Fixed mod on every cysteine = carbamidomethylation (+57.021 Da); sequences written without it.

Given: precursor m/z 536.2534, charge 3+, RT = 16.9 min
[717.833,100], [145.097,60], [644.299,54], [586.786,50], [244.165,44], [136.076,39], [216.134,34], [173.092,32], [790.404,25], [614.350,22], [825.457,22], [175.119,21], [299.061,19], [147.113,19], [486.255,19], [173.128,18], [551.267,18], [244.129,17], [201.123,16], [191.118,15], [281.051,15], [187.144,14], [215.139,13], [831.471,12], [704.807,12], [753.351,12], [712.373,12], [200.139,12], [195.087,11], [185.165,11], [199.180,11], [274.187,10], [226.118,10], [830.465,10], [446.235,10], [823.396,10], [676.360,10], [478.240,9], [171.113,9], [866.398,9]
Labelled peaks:
| m/z | ion |
|---|---|
| 175.12 | y1 +R |
| 446.24 | y4 +EAA |
| 551.27 | y10++ |
| 586.79 | y11++ +A |
| 644.30 | y12++ +D |
| 717.83 | y13++ +F |
| 753.35 | y14++ +A |
| 173.09 | b2 +TA |
| 145.10 | a2 |
| 226.12 | int AAT-H2O |
| 244.13 | int AAT |
Top candidate: TAFDAATRPDDEAAR
Match confidence: 0.99
Also possible: -
Calculated mass: 1605.7383 Da
Mass error: +0.0 ppm
Cleavages seen: 7 of 14
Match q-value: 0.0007

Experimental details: Protein cleavage by trypsin. Acquired on Orbitrap Fusion with HCD.